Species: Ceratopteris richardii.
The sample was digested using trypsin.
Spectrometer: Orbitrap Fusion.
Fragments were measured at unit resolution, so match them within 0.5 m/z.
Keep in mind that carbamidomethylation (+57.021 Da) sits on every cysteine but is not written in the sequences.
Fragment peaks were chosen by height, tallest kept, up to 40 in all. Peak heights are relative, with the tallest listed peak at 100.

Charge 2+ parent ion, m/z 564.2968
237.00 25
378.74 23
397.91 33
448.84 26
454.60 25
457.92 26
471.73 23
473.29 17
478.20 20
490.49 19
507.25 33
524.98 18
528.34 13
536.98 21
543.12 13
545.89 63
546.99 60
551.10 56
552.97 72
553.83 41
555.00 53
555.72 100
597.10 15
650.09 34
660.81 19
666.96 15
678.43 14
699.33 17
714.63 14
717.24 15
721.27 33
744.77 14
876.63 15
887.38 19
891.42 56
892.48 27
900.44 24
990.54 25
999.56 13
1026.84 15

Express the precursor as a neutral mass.
Applying (m/z − 1.00728) × 2 yields 1126.579 Da.

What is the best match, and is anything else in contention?
HVADQVAPYK
Confidence: very high, 98%

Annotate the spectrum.
891.42 y8+, 551.10 b5+, 555.00 precursor-H2O++, 650.09 b6+, 721.27 b7+, 892.48 y8+ isotope, 990.54 y9+, 237.00 b2+, 478.20 y4+

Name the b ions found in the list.
b2, b5, b6 and b7.

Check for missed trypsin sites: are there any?
Missed cleavages: none.

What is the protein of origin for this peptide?
4-coumarate--CoA ligase (KP509_36G025100, A0A8T2QBF9), residues 529 to 538.